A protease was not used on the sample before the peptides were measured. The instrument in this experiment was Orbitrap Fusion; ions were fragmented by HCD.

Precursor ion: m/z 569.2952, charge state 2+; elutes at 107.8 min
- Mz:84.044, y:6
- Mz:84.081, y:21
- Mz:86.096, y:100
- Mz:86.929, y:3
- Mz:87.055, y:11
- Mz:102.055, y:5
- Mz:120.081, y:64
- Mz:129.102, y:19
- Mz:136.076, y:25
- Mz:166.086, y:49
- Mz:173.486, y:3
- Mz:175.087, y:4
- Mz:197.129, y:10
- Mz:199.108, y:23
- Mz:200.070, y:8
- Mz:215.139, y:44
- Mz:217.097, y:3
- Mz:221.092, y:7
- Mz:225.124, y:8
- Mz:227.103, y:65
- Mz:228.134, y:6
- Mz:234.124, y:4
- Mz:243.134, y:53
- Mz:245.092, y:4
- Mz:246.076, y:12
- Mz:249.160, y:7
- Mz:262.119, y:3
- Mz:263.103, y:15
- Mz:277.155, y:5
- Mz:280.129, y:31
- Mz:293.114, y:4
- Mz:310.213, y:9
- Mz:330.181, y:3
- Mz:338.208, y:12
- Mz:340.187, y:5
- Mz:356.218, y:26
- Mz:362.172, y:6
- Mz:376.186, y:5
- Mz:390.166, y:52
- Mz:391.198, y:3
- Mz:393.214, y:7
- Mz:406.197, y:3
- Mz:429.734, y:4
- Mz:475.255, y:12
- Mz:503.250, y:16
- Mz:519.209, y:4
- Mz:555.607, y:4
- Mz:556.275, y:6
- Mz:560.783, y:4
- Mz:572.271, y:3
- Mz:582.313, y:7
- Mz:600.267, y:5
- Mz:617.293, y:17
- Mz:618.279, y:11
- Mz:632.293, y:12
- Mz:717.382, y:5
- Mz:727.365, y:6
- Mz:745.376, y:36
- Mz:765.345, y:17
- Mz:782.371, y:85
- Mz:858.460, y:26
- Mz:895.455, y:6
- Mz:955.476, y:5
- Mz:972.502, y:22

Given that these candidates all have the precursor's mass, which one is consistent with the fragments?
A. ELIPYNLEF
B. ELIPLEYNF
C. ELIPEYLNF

Option C. Matches among the b and y ions: 6 for A, 8 for B and 12 for C.

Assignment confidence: 99%
Peaks accounted for: L/I immonium = 86.10; y6 = 782.37; int PE = 227.10; F immonium = 120.08; b2 = 243.13; int PEY = 390.17; y1 = 166.09; a2 = 215.14; b6 = 745.38; y2 = 280.13; b3 = 356.22; b7 = 858.46; Y immonium = 136.08; int PE-CO = 199.11; b8 = 972.50; y6-NH3 = 765.35; int PEYLN = 617.29; int IPEY = 503.25; y2-NH3 = 263.10; b3-H2O = 338.21; N immonium = 87.06; b2-H2O = 225.12; y3 = 393.21; int YL-CO = 249.16; b5 = 582.31; y4 = 556.28; y7 = 895.46; int LN = 228.13; b6-H2O = 727.37; E-H2O immonium = 84.04; a1 = 102.06; b8-NH3 = 955.48; int IPE = 340.19; a6 = 717.38; y3-NH3 = 376.19; int YL = 277.16; precursor-NH3++ = 560.78; int EY = 293.11; int YLN = 391.20; int EYL = 406.20; y2-H2O = 262.12